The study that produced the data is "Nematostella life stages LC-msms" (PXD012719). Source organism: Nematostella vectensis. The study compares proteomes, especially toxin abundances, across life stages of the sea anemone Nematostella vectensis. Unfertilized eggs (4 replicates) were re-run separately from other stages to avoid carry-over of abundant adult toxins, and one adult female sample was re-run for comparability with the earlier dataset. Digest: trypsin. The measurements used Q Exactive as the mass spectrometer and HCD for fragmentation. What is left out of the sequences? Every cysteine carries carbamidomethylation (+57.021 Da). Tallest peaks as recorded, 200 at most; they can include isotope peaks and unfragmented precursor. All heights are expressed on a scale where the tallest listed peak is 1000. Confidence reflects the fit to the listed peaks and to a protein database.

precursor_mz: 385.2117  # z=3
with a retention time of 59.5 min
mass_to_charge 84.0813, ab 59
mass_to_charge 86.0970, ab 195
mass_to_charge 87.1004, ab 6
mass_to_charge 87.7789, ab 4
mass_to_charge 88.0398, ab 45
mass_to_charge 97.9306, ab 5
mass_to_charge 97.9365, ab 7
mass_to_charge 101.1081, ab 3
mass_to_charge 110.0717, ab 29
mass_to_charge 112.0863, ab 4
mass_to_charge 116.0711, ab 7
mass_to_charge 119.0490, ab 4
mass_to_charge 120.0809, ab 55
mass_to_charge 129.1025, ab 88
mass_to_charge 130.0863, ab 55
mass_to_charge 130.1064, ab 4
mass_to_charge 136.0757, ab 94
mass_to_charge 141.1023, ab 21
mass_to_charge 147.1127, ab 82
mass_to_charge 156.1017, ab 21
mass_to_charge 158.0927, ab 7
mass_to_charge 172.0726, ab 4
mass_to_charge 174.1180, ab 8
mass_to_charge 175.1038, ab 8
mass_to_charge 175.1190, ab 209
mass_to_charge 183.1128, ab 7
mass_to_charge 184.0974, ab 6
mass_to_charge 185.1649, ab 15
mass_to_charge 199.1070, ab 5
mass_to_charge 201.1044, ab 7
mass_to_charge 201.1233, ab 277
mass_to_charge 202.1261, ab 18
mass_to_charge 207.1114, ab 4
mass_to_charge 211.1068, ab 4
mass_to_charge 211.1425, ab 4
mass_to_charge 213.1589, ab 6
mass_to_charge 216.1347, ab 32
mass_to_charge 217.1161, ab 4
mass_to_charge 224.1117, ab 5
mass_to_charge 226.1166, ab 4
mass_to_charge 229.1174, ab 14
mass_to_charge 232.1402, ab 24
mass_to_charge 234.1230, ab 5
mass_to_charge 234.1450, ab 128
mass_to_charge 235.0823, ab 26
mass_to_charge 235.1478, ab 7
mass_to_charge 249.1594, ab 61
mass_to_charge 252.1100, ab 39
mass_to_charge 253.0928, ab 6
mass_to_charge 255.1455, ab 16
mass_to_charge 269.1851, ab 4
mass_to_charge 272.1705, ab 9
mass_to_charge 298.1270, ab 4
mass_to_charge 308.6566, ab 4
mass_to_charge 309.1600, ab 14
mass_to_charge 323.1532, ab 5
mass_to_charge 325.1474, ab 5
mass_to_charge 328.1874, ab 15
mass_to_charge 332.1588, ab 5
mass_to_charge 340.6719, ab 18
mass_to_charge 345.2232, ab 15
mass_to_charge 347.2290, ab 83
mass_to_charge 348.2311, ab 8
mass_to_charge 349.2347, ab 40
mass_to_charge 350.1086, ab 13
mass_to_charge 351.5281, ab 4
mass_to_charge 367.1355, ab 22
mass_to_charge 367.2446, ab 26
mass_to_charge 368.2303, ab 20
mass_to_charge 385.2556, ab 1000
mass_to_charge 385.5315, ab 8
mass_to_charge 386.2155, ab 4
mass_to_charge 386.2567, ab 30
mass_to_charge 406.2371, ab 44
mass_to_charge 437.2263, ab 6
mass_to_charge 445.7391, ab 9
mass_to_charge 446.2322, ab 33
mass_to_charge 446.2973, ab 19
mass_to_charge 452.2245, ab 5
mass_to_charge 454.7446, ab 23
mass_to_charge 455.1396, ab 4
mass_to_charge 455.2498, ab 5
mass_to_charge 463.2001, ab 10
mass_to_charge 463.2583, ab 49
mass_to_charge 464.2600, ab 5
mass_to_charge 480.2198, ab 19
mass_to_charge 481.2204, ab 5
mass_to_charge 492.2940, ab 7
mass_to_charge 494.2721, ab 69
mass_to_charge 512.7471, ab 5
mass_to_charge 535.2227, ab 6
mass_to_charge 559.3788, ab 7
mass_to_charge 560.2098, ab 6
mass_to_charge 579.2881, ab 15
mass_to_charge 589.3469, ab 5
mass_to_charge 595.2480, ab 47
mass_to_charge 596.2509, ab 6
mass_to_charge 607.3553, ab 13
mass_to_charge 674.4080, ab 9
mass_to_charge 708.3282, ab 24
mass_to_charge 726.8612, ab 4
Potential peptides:
  DINHDLVLSK, 0.99
Formula: C50H84N14O17 | Theoretical neutral mass: 1152.6139 Da | Explained intensity: 43% | Bonds covered: 8 of 9 | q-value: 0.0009 | From protein: Dolichyl-diphosphooligosaccharide--protein glycosyltransferase subunit 1 (NEMVEDRAFT_v1g241029, A7RVR9) | Location: 25-34 | Precursor neutral mass: 1152.613 Da | Cleavage: one end was not made by the enzyme | Residues whose order the peaks leave open: D1-I2
Peak labels: [(84.08, "immonium K-NH3"), (86.10, "immonium L/I"), (87.10, "immonium L/I M+1"), (88.04, "a1+"), (101.11, "immonium K"), (110.07, "immonium H"), (129.10, "y1-H2O+"), (130.09, "y1-NH3+"), (130.11, "y1-H2O+ M+1"), (147.11, "y1+"), (174.12, "y3++"), (185.16, "int. LV-CO"), (201.12, "a2+"), (202.13, "a2+ M+1"), (211.11, "b2-H2O+"), (213.16, "int. LV"), (216.13, "y2-H2O+"), (217.12, "y2-NH3+"), (229.12, "b2+"), (234.15, "y2+"), (235.15, "y2+ M+1"), (252.11, "int. NH"), (253.09, "int. HD"), (298.13, "b5++"), (325.15, "b3-H2O+"), (328.19, "int. DLV"), (347.23, "y3+"), (348.23, "y3+ M+1"), (367.14, "int. NHD"), (406.24, "y7++"), (446.30, "y4+"), (452.22, "a4+"), (454.74, "y8-NH3++"), (455.25, "y8-NH3++ M+1"), (463.26, "y8++"), (480.22, "b4+"), (481.22, "b4+ M+1"), (559.38, "y5+"), (595.25, "b5+"), (596.25, "b5+ M+1"), (674.41, "y6+"), (708.33, "b6+")]